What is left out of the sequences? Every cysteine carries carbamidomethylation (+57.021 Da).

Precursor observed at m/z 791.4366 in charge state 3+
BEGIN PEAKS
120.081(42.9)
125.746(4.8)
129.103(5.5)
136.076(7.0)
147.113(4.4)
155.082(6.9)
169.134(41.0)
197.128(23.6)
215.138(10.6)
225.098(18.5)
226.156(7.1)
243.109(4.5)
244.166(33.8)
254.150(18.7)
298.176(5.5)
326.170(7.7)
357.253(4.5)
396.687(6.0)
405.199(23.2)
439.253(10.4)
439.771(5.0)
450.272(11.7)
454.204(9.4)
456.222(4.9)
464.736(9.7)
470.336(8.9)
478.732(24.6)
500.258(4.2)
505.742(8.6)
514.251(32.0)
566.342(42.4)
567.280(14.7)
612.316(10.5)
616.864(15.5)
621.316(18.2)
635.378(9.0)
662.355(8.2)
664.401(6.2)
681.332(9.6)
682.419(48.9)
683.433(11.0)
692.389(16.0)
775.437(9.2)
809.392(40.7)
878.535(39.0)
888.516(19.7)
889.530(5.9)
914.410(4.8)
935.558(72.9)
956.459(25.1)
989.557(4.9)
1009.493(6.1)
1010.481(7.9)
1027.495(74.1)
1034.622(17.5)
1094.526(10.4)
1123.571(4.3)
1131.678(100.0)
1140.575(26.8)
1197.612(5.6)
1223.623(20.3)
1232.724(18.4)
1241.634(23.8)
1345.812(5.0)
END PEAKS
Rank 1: SHTQINQFAITPVGPVPDILPK (prob. 99%)
Precursor mass error: -0.8 ppm; Protein: DNA, SC012 (AO090012000247, Q2UDA9); Residues the ladder does not order: S1-H2, T3-Q4, I5-N6, P15-V16, P17-D18
Assigned peaks: y11 1131.678 | b9 1027.495 | y9 935.558 | y6 682.419 | immonium F 120.081 | y11++ 566.342 | int(PV-CO) 169.134 | b7 809.392 | y8 878.535 | y2 244.166 | b9++ 514.251 | b10 1140.575 | b8 956.459 | b8++ 478.732 | b11 1241.634 | int(PV) 197.128 | b7++ 405.199 | b11-H2O 1223.623 | int(PVG) 254.150 | b2 225.098 | y12 1232.724 | b11++ 621.316 | y10 1034.622 | y12++ 616.864 | int(PVGPV) 450.272 | int(IT) 215.138 | b11-H2O++ 612.316 | int(PDIL) 439.253 | b6 681.332 | b4 454.204 | int(PVPDIL) 635.378 | y4 470.336 | b9-NH3++ 505.742 | int(PDI) 326.170 | y2-H2O 226.156 | int(GP) 155.082 | y6-H2O 664.401 | b9-H2O 1009.493 | b7-NH3++ 396.687 | y1-H2O 129.103 | int(TPV) 298.176 | y8++ 439.771 | y13 1345.812 | y3 357.253 | int(NQ) 243.109 | y1 147.113

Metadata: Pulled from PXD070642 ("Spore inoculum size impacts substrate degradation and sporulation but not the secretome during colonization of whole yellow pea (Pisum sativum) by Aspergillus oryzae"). The study's record names Lathyrus oleraceus and Aspergillus oryzae RIB40. Experimental condition: material: aqueous extract of colonized pea; time: 7 days; medium: whole yellow pea (solid-state fermentation). Cleavage enzyme: trypsin. The mass spectrometer was Orbitrap Exploris 480.